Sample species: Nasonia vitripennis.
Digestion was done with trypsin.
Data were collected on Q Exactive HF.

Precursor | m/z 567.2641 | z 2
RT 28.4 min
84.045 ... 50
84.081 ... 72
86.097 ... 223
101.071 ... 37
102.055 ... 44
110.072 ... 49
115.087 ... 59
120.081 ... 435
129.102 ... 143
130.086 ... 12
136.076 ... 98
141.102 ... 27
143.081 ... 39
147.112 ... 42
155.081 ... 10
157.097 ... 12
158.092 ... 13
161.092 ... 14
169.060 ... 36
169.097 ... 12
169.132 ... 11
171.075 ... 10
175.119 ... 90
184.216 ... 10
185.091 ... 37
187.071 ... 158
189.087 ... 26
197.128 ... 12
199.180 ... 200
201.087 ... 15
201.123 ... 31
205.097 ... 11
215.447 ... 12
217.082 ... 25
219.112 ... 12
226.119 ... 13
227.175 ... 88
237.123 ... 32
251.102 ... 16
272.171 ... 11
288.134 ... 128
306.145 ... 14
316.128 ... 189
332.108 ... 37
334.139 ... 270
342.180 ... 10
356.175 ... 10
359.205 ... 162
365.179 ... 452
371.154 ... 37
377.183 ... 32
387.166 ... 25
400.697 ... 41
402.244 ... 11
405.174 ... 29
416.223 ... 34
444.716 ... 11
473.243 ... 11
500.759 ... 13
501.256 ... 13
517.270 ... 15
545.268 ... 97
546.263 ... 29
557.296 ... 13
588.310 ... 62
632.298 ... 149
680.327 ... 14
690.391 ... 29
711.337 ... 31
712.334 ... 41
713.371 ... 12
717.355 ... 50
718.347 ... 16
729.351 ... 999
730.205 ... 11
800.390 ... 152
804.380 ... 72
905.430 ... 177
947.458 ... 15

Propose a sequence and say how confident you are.
EGFAPSGEPSR 0.99

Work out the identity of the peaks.
84.045 Imm-E-H2O, 102.055 a1, 120.081 Imm-F, 141.102 internal AP-CO, 157.097 internal PS-CO, 158.092 y1-NH3, 169.060 b2-H2O, 169.097 internal AP, 175.119 y1, 185.091 internal PS, 187.071 b2, 205.097 internal GF, 219.112 internal FA, 306.145 a3, 316.128 b3-H2O, 334.139 b3, 342.180 y3-NH3, 356.175 y7-H2O^2, 359.205 y3, 365.179 y7^2, 371.154 internal PSGE, 377.183 a4, 387.166 b4-H2O, 400.697 y8^2, 405.174 b4, 545.268 y5, 632.298 y6, 711.337 y7-H2O, 729.351 y7, 800.390 y8, 947.458 y9
Another precursor seems to contribute: LLTSEGEVQR [z=2] - 227.175 b2, 402.244 y3, 588.310 y5, 717.355 y6, 804.380 y7, 905.430 y8